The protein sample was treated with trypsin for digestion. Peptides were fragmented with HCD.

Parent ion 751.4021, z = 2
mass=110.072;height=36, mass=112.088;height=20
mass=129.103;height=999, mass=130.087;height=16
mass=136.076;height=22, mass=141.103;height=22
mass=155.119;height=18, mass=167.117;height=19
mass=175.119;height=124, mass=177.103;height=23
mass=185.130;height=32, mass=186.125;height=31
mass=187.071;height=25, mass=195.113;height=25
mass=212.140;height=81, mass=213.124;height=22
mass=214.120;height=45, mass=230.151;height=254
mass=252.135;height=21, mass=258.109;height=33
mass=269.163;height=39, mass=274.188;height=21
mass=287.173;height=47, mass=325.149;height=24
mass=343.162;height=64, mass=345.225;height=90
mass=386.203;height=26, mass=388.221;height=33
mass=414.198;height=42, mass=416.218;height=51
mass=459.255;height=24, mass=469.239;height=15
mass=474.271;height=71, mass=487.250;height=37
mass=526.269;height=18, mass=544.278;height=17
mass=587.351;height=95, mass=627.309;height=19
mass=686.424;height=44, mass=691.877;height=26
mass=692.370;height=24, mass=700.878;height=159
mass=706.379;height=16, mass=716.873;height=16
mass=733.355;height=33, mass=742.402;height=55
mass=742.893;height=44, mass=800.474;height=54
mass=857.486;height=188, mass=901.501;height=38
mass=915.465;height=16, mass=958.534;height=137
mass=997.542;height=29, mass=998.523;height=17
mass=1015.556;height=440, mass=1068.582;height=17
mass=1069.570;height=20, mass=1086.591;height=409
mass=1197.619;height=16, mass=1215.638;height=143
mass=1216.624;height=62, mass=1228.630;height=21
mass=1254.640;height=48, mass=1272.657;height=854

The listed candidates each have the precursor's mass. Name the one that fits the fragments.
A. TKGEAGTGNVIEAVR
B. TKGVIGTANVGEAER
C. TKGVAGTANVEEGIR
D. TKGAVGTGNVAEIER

A, sequence TKGEAGTGNVIEAVR. b and y ions that find a matching peak: 21 for A, 6 for B, 8 for C and 6 for D.

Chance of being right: 99%
Labelled peaks: y1 175.119, y2 274.188, y3 345.225, y4 474.271, y5 587.351, y6 686.424, y7 800.474, y8 857.486, y9 958.534, y10 1015.556, y11 1086.591, y12 1215.638, y13 1272.657, y14^2+ 700.878, b2 230.151, b3 287.173, b4 416.218, b5 487.250, b6 544.278, b10 915.465, b13 1228.630, y10-18 997.542, y10-17 998.523, y11-18 1068.582, y11-17 1069.570, y12-18 1197.619, y13-18 1254.640, y14-18^2+ 691.877, y14-17^2+ 692.370, b2-18 212.140, b2-17 213.124, b3-18 269.163, b5-18 469.239, b6-18 526.269, b7-18 627.309, b8-17^2+ 343.162, a4 388.221, a5 459.255, p-18^2+ 742.402, p-17^2+ 742.893, int(KG) 186.125, int(GE) 187.071, int(NV) 214.120, int(GEA) 258.109, int(KGEA) 386.203, imm. R-17 112.088